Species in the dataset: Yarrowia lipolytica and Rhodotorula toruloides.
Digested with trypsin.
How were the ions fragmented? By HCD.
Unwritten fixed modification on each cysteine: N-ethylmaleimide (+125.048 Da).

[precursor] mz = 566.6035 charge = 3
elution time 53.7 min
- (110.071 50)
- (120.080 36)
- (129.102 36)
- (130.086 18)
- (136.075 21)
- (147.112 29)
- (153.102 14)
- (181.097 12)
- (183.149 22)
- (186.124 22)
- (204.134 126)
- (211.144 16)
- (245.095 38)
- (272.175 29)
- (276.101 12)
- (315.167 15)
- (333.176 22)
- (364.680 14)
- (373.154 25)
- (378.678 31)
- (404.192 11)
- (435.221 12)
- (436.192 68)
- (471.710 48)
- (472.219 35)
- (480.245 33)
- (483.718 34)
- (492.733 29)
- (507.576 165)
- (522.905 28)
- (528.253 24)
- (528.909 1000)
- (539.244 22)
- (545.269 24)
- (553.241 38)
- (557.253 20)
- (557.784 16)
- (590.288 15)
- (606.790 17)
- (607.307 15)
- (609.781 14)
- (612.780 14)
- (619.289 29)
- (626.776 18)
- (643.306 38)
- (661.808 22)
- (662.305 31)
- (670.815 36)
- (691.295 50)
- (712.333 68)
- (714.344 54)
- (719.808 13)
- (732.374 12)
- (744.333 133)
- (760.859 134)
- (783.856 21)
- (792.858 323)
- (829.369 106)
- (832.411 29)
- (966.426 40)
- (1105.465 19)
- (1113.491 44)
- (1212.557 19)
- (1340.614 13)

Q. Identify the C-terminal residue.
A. K (lysine).

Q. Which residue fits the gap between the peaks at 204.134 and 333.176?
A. The separation is 129.042, consistent with glutamate (E) at residue mass 129.043.

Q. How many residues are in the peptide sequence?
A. 14 residues in total.

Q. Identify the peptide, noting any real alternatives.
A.
#1 IPM[Oxidation]QVFHDAYFEGK (0.99)

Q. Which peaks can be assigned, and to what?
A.
ion	m/z
imm H	110.071
imm F	120.080
y1-18	129.102
y1-17	130.086
imm Y	136.075
y1	147.112
a2	183.149
y2-18	186.124
y2	204.134
b2	211.144
internal PM[Oxidation]	245.095
internal M[Oxidation]Q	276.101
y3-18	315.167
y3	333.176
internal PM[Oxidation]Q	373.154
b7^2+	435.221
internal PM[Oxidation]QV	472.219
y4	480.245
y8^2+	483.718
b8^2+	492.733
b9^2+	528.253
y13^3+	528.909
precursor-64^3+	545.269
y9^2+	557.253
y10^2+	606.790
b10^2+	609.781
internal PM[Oxidation]QVF	619.289
y5	643.306
y11-18^2+	661.808
y11-17^2+	662.305
y11^2+	670.815
y12-64^2+	712.333
y6	714.344
b6	732.374
y12^2+	744.333
y13-64^2+	760.859
y13-18^2+	783.856
y13^2+	792.858
y7	829.369
y8	966.426
y9	1113.491
y10	1212.557
y11	1340.614